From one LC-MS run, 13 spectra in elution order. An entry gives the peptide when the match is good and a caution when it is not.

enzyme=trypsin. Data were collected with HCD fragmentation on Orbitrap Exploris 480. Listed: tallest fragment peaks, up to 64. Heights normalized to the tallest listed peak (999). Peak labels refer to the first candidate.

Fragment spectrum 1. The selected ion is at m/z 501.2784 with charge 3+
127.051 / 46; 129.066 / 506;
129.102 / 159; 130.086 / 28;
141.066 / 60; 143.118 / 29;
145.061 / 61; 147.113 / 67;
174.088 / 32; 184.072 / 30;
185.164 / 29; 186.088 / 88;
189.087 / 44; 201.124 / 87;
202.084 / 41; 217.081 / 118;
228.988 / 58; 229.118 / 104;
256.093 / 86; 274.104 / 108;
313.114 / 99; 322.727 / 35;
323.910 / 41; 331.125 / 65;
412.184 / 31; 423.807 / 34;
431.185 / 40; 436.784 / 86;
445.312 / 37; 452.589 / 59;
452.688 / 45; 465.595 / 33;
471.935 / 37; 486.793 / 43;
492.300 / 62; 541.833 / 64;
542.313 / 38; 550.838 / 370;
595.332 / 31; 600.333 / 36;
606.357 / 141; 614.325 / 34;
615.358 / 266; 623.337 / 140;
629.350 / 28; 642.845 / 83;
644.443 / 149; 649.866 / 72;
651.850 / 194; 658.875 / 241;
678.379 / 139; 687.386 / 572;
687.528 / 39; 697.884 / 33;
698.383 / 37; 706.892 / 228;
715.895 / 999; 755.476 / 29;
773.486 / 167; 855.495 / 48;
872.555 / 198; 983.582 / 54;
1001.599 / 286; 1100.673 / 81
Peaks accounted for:
- 147.11: y(1) +K
- 445.31: y(4) +K(me)GV
- 644.44: y(6) +GK(me)
- 322.73: y(6)^2+
- 773.49: y(7) +E
- 872.56: y(8) +V
- 436.78: y(8)^2+
- 1001.60: y(9) +E
- 1100.67: y(10) +V
- 550.84: y(10)^2+
- 615.36: y(11)^2+ +E
- 658.88: y(12)^2+ +S
- 687.39: y(13)^2+ +G
- 715.90: y(14)^2+ +G
- 129.07: b(2) +AG
- 186.09: b(3) +G
- 129.10: y(1)-H2O
- 130.09: y(1)-NH3
- 755.48: y(7)-H2O
- 983.58: y(9)-H2O
- 492.30: y(9)-H2O^2+
- 541.83: y(10)-H2O^2+
- 606.36: y(11)-H2O^2+
- 649.87: y(12)-H2O^2+
- 678.38: y(13)-H2O^2+
- 706.89: y(14)-H2O^2+
- 127.05: internal-GS-H2O
- 145.06: internal-GS
- 184.07: internal-GGS-H2O
- 189.09: internal-SE-CO
- 201.12: internal-EV-CO
- 202.08: internal-GGS
- 217.08: internal-SE
- 229.12: internal-EV
- 256.09: internal-GSE-H2O
- 274.10: internal-GSE
- 331.13: internal-GGSE
Peptide matches:
* AGGSEVEVEGK(me)K(me)GVK, probability 85%

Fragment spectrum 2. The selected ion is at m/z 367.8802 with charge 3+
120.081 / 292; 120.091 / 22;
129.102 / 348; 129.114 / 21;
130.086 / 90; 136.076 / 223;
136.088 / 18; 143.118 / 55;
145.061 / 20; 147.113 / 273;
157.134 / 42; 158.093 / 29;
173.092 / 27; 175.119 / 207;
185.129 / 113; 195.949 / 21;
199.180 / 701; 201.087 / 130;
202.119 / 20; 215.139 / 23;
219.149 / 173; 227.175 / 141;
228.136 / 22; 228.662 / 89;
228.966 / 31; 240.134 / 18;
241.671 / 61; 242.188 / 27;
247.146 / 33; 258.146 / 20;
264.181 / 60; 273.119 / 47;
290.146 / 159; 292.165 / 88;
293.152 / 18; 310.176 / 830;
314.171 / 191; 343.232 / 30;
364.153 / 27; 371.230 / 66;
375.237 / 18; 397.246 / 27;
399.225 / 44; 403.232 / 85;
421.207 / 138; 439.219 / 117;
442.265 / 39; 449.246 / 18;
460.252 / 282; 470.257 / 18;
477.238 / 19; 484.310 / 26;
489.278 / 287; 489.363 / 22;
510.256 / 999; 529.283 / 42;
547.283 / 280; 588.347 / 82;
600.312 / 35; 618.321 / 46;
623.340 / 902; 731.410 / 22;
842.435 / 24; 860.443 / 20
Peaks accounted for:
- 175.12: y(1) +R
- 290.15: y(2) +D
- 403.23: y(3) +L
- 202.12: y(3)^2+
- 460.25: y(4) +G
- 547.28: y(5) +S
- 618.32: y(6) +A
- 731.41: y(7) +I
- 860.44: y(8) +E
- 242.19: b(2) +VK(me)
- 371.23: b(3) +E
- 484.31: b(4) +I
- 158.09: y(1)-NH3
- 273.12: y(2)-NH3
- 600.31: y(6)-H2O
- 842.44: y(8)-H2O
- 343.23: a(3)
- 129.11: imm(R)
Peptide matches:
* VK(me)EIASGLDR, probability 90%

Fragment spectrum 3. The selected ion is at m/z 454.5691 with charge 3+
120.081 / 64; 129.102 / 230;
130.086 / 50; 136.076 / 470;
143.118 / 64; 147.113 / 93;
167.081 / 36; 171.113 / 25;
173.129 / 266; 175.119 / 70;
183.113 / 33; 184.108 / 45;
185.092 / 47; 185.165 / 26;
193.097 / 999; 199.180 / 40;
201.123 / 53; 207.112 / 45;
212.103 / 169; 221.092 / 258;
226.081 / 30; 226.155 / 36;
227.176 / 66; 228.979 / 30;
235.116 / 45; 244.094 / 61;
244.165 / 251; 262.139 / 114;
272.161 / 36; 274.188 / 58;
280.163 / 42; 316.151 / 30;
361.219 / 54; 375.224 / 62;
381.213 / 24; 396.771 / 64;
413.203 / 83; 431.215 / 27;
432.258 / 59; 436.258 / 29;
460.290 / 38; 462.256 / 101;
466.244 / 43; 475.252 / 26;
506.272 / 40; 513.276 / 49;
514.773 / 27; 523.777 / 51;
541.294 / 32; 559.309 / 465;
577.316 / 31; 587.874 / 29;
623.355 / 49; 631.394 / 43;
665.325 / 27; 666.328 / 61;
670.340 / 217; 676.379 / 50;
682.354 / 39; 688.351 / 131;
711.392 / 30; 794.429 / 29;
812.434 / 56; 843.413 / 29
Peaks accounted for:
- 175.12: y(1) +R
- 460.29: y(4) +ALT
- 711.39: y(6) +HN
- 812.43: y(7) +T
- 475.25: y(8)^2+ +H
- 523.78: y(9)^2+ +P
- 201.12: b(2) +TV
- 316.15: b(3) +D
- 413.20: b(4) +P
- 794.43: y(7)-H2O
- 466.24: y(8)-H2O^2+
- 514.77: y(9)-H2O^2+
- 183.11: b(2)-H2O
- 173.13: a(2)
Peptide matches:
* TVDPHTHNALTR, probability 90%

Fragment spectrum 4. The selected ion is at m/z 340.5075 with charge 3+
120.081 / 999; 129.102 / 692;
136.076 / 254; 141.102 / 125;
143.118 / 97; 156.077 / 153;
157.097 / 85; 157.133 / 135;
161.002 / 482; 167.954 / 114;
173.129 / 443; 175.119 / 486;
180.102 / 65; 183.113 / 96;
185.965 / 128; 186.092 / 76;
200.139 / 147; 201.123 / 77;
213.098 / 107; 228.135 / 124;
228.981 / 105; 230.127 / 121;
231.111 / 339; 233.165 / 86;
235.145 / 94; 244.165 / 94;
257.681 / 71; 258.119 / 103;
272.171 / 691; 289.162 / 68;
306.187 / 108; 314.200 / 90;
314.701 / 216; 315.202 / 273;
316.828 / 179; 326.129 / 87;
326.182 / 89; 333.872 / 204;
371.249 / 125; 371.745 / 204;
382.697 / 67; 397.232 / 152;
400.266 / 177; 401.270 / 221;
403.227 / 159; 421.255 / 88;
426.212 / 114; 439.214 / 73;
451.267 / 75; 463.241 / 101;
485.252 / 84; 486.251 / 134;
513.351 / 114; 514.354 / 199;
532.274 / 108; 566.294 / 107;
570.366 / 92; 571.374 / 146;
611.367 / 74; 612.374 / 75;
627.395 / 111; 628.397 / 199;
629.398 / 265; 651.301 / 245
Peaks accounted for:
- 156.08: y(1) +H
- 213.10: y(2) +G
- 326.18: y(3) +I
- 463.24: y(4) +H
- 651.30: y(6) +GM
- 382.70: y(7)^2+ +L
- 426.21: y(8)^2+ +S
- 316.83: y(9)^3+ +P
- 141.10: a(2)
- 228.14: a(3)
Peptide matches:
* APSLGMHIGH, probability 90%

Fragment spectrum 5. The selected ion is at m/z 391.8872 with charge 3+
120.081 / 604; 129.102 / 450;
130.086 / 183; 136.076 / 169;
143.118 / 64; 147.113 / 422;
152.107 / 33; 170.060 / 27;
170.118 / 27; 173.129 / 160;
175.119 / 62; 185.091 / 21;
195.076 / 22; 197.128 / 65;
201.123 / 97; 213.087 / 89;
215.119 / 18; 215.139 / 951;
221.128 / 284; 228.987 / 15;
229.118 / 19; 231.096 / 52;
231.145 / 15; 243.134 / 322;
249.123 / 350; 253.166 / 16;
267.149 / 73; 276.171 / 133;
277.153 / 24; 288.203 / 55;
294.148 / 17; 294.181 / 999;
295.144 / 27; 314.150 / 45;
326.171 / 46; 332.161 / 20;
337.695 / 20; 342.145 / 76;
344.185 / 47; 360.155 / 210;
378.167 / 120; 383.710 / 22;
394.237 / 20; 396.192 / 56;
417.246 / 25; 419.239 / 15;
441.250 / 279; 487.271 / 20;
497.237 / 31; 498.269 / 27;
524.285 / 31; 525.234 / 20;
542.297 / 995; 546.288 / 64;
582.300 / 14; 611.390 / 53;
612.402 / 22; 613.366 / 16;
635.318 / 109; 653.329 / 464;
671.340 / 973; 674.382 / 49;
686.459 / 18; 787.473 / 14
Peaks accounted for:
- 175.12: y(1) +R
- 288.20: y(2) +I
- 417.25: y(3) +E
- 546.29: y(4) +E
- 674.38: y(5) +K
- 337.70: y(5)^2+
- 787.47: y(6) +L
- 394.24: y(6)^2+
- 487.27: y(8)^2+ +AD
- 201.12: b(2) +TV
- 173.13: a(2)
Peptide matches:
* TVADLKEEIR, probability 90%

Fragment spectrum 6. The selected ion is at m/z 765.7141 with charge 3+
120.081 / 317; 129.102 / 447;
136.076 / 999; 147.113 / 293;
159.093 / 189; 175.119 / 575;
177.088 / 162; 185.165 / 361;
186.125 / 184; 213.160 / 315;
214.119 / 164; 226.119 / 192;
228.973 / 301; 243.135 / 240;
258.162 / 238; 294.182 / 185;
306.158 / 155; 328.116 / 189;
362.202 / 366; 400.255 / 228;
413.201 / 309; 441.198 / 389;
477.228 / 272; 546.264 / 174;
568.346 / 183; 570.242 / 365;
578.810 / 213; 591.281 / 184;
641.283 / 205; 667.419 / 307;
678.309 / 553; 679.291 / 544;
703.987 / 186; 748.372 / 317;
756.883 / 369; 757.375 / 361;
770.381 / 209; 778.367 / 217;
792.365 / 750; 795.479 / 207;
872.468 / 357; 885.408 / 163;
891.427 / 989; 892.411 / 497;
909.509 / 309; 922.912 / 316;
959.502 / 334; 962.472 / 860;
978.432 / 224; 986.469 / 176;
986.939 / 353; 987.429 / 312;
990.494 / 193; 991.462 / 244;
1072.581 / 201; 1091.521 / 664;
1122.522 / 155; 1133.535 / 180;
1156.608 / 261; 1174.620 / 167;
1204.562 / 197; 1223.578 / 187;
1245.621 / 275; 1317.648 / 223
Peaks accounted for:
- 147.11: y(1) +K
- 362.20: y(4) +SGA
- 477.23: y(5) +N(deam)
- 679.29: y(7) +SD
- 778.37: y(8) +V
- 892.41: y(9) +N
- 991.46: y(10) +V
- 1122.52: y(11) +M
- 1223.58: y(12) +T
- 186.13: b(2) +KG
- 400.26: b(4) +LT
- 568.35: b(6) +PA
- 667.42: b(7) +V
- 795.48: b(8) +Q
- 909.51: b(9) +N
- 1072.58: b(10) +Y
- 129.10: y(1)-H2O
- 1156.61: b(11)-NH3
- 578.81: b(11)-NH3^2+
- 136.08: imm(Y)
Peptide matches:
* KGLTPAVQNYTMVNVSDN(deam)SGAK, probability 95%

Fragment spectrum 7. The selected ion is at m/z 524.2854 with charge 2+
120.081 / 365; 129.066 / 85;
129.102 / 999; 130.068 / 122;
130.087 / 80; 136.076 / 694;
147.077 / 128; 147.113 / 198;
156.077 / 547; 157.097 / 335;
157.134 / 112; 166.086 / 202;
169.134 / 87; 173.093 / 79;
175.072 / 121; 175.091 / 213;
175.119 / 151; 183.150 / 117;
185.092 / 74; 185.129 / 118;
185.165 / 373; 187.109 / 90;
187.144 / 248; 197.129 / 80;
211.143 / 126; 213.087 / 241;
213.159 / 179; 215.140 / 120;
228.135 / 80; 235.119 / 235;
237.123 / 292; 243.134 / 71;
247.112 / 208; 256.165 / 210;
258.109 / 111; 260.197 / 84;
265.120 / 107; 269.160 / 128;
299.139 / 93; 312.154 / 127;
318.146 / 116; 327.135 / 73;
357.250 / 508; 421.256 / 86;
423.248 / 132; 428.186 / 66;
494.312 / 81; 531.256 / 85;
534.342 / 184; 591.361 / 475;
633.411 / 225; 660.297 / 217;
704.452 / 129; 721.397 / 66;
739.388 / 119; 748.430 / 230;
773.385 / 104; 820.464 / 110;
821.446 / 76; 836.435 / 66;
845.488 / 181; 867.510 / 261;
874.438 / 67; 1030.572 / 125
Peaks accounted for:
- 175.12: y(1) +R
- 421.26: y(3) +VF
- 534.34: y(4) +L
- 633.41: y(5) +V
- 748.43: y(6) +D
- 845.49: y(7) +P
- 423.25: y(7)^2+
- 175.09: a(2)
- 120.08: imm(F)
Peptide matches:
* MAPDVLVFR, probability 90%

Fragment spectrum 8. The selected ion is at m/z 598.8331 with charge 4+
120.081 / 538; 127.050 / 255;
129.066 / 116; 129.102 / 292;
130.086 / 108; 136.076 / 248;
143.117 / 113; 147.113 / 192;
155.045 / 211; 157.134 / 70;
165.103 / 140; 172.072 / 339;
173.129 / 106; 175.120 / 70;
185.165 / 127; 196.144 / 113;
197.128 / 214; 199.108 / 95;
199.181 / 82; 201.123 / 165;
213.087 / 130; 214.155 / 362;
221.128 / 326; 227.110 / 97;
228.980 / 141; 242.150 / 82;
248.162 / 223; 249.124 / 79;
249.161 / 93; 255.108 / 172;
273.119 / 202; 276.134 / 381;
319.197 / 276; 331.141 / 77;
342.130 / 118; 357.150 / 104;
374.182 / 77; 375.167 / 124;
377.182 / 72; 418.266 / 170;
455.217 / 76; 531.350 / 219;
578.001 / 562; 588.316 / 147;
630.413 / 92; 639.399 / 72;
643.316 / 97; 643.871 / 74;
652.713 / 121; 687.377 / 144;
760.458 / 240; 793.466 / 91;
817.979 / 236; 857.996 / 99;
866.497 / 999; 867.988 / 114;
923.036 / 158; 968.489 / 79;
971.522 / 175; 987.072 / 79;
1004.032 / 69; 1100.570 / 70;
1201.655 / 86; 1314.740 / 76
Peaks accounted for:
- 147.11: y(1) +K
- 248.16: y(2) +T
- 319.20: y(3) +A
- 418.27: y(4) +V
- 531.35: y(5) +L
- 630.41: y(6) +V
- 639.40: y(11)^2+
- 760.46: y(13)^2+ +EL
- 817.98: y(14)^2+ +D
- 866.50: y(15)^2+ +P
- 578.00: y(15)^3+
- 923.04: y(16)^2+ +I
- 987.07: y(17)^2+ +Q
- 172.07: b(2) +GN
- 273.12: b(3) +T
- 129.10: y(1)-H2O
- 130.09: y(1)-NH3
- 201.12: y(4)-NH3^2+
- 155.05: b(2)-NH3
- 255.11: b(3)-H2O
- 643.32: b(6)-H2O
- 213.09: internal-PD
- 214.16: internal-QI-CO
- 221.13: internal-TF-CO
- 242.15: internal-QI
- 249.12: internal-TF
- 276.13: internal-FQ
- 342.13: internal-PDE
- 377.18: internal-TFQ
- 455.22: internal-IPDE
- 120.08: imm(F)
- 136.08: imm(Y)
Peptide matches:
* GNTFQIPDELVKDK(me)YVLVATK, probability 35%
* GNTFQIPDELVK(me)DKYVLVATK, probability 30%
* GNTFQIPDELVKD(me)KYVLVATK, probability 20%

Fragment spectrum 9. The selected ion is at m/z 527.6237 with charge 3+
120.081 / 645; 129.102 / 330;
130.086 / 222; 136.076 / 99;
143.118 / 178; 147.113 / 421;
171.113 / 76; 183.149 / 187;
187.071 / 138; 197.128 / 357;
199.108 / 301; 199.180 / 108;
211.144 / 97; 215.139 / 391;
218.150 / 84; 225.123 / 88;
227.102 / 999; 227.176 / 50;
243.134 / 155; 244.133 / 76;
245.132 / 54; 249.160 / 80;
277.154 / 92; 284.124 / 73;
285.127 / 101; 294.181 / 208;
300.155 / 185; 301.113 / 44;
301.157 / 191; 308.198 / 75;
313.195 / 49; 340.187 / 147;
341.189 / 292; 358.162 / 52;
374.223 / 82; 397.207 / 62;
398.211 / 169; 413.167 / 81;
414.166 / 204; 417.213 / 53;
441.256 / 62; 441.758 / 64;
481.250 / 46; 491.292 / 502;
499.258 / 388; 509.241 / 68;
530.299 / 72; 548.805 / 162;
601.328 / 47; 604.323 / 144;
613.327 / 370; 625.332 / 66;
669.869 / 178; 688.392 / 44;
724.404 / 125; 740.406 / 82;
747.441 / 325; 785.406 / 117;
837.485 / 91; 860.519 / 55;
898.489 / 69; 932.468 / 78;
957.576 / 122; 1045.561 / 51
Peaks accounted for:
- 147.11: y(1) +K
- 294.18: y(2) +F
- 441.76: y(7)^2+
- 491.29: y(8)^2+ +V
- 548.81: y(9)^2+ +D
- 669.87: y(11)^2+ +VE(me)
- 243.13: b(2) +EL
- 129.10: y(1)-H2O
- 130.09: y(1)-NH3
- 277.15: y(2)-NH3
- 225.12: b(2)-H2O
- 215.14: a(2)
- 300.16: internal-EGI
- 358.16: internal-VE(me)D
- 120.08: imm(F)
Peptide matches:
* ELVE(me)DVK(me)EGIFFK, probability 45%

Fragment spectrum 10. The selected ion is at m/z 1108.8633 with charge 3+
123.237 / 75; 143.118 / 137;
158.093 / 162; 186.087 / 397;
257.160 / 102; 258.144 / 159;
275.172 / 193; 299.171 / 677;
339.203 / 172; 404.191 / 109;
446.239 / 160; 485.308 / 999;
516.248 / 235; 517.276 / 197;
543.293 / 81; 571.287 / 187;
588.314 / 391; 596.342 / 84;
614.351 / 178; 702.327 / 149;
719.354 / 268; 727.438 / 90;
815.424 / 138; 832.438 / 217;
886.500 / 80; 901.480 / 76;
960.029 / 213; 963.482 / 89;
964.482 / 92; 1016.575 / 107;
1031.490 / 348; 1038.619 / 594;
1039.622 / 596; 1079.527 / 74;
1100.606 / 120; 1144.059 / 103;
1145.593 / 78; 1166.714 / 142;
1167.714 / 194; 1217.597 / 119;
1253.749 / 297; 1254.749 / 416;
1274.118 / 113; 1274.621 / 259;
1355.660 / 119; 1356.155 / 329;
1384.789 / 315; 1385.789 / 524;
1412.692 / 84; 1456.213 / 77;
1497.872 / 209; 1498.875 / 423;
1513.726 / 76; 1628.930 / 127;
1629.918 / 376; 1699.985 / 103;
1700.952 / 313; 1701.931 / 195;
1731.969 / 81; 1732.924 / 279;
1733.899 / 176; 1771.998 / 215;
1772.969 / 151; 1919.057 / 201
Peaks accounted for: no assignments
Peptide matches: unassigned

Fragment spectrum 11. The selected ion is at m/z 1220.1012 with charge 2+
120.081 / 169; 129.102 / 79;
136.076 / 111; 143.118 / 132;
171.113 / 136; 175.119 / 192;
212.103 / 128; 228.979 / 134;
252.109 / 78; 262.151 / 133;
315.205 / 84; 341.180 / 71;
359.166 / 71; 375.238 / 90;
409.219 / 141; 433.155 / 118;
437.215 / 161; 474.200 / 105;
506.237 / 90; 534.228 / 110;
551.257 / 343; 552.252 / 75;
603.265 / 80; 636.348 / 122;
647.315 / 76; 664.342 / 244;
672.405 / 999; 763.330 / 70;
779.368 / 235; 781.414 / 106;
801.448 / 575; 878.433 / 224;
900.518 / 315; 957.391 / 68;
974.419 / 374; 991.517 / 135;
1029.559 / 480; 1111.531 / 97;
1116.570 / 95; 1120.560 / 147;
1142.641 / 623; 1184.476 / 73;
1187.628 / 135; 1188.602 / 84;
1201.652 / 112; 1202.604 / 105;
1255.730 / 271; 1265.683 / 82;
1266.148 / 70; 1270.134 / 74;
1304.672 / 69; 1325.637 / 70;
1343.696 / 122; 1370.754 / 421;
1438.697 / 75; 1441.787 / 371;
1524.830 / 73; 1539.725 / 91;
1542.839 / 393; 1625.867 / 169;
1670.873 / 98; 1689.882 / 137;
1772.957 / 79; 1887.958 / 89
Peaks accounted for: no assignments
Peptide matches: none found

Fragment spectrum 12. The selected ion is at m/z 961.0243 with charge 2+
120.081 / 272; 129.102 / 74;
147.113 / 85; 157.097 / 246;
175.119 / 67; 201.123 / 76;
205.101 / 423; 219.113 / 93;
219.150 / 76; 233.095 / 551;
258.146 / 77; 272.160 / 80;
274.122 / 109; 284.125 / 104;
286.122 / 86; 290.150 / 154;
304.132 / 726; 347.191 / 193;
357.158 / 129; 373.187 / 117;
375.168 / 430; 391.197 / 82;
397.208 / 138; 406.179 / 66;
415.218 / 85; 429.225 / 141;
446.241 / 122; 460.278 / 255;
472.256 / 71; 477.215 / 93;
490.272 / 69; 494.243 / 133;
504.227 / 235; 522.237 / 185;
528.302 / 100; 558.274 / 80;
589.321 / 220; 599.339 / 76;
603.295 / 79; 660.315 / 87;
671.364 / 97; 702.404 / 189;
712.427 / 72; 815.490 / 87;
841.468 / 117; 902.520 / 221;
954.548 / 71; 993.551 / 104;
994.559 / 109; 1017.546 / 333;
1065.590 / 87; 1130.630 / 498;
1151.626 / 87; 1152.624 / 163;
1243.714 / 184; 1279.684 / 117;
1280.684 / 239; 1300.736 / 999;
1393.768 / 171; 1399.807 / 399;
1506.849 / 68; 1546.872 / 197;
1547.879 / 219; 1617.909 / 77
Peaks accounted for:
- 175.12: y(1) +R
- 490.27: y(4) +MLA
- 993.55: y(9)
- 1151.63: y(11) +SA
- 1280.68: y(12) +Q(deam)
- 1393.77: y(13) +I
- 1506.85: y(14) +L
- 415.22: b(4)
- 528.30: b(5) +L
- 284.13: b(3)-H2O
- 397.21: b(4)-H2O
- 120.08: imm(F)
- 994.56: y(9) iso1
Peptide matches:
* DVSLLIQ(deam)SAGFLSVMLAR, probability 70%

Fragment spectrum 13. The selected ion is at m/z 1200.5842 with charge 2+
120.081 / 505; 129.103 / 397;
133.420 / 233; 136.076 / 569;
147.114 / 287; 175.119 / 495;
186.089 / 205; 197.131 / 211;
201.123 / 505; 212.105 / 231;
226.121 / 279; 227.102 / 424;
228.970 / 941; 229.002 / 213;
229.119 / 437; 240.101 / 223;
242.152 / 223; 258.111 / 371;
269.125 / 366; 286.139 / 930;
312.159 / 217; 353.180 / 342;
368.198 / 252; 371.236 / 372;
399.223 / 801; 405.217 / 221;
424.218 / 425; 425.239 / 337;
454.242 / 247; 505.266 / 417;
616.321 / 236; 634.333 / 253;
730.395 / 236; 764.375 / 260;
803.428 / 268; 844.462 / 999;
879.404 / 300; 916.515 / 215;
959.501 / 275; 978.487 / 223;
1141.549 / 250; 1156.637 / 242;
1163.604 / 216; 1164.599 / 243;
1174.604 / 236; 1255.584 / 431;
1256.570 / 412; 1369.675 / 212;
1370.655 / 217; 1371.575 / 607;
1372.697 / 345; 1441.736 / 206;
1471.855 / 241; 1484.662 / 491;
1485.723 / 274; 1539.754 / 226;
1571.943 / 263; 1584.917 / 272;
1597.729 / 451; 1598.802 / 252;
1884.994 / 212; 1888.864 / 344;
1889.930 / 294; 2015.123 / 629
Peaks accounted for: no assignments
Peptide matches: no confident match